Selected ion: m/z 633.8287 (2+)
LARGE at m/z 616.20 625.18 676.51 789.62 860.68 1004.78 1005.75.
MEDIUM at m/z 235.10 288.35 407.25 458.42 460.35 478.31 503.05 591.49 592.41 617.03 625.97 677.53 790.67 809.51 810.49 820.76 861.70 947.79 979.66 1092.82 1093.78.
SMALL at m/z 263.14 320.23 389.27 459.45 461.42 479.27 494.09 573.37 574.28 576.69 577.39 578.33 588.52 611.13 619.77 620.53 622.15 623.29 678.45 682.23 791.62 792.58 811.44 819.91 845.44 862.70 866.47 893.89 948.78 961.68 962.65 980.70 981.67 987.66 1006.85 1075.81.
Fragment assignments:
- y2 +IR, 288.35
- y4 +GI, 458.42
- y5 +W[+31.9898], 676.51
- y6 +L, 789.62
- y7 +A, 860.68
- y8 +S, 947.79
- y9 +G, 1004.78
- y9^2, 503.05
- y10^2 +F, 576.69
- b2 +DF, 263.14
- b3 +G, 320.23
- b4 +S, 407.25
- b5 +A, 478.31
- b6 +L, 591.49
- b7 +W[+31.9898], 809.51
- b8 +G, 866.47
- b9 +I, 979.66
- b10 +I, 1092.82
- y9-NH3, 987.66
- y9-H2O^2, 494.09
- b4-H2O, 389.27
- b5-H2O, 460.35
- b6-H2O, 573.37
- b9-H2O, 961.68
- p-H2O^2, 625.18
- y4 13C, 459.45
- b5-H2O 13C, 461.42
- b5 13C, 479.27
- b6-H2O 13C, 574.28
- y5 13C, 677.53
- y6 13C, 790.67
- b7 13C, 810.49
- y7 13C, 861.70
- y8 13C, 948.78
- b9-H2O 13C, 962.65
- b9 13C, 980.70
- y9 13C, 1005.75
- b10 13C, 1093.78
Possible identities:
  DFGSALW[+31.9898]GIIR (probable, 90%)
Modified residues: dioxidation on W7; Calculated monoisotopic mass: 1265.6404 Da; Share of listed intensity explained: 78%; Backbone bonds with an ion: 10 of 10; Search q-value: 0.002; Order not fixed by the main ion series: none

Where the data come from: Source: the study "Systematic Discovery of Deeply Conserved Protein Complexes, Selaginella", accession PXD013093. This one is from Selaginella moellendorffii. Proteolytic enzyme: trypsin. Mass spectrometer used: Orbitrap Fusion Lumos. Low-resolution MS/MS; allow 0.5 m/z on fragment masses.